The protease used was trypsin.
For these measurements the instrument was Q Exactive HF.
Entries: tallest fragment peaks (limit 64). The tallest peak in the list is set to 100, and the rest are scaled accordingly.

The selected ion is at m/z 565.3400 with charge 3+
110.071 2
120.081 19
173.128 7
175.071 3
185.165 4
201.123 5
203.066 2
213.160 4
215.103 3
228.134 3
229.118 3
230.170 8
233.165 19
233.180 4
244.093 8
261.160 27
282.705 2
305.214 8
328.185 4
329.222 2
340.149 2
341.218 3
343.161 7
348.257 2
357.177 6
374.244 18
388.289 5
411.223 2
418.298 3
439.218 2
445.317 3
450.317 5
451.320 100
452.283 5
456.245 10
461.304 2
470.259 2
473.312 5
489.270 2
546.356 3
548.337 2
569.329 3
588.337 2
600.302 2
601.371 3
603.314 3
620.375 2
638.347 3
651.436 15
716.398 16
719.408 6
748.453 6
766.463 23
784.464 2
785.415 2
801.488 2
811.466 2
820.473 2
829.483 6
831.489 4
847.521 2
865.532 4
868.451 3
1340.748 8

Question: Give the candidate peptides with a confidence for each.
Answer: LFLVQDLVDSLK(+304.21)
Probability: 0.99
Other possibilities: nothing close

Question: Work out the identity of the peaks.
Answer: [(451.320, "y1"), (282.705, "y2 2+"), (651.436, "y3"), (766.463, "y4"), (865.532, "y5"), (261.160, "b2"), (374.244, "b3"), (473.312, "b4"), (601.371, "b5"), (716.398, "b6"), (829.483, "b7"), (748.453, "y4-H2O"), (847.521, "y5-H2O"), (811.466, "b7-H2O"), (233.165, "a2"), (445.317, "a4"), (801.488, "a7"), (173.128, "internal-SL-CO"), (175.071, "internal-DS-CO"), (185.165, "internal-LV-CO"), (201.123, "internal-SL"), (203.066, "internal-DS"), (213.160, "internal-LV"), (215.103, "internal-VD"), (228.134, "internal-VQ"), (229.118, "internal-DL"), (244.093, "internal-QD"), (328.185, "internal-DLV"), (341.218, "internal-LVQ"), (343.161, "internal-VQD"), (357.177, "internal-QDL"), (456.245, "internal-LVQD"), (120.081, "F immonium"), (305.214, "cleaved tag")]

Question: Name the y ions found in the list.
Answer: y1, y2, y3, y4 and y5.

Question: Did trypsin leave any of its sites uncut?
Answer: No.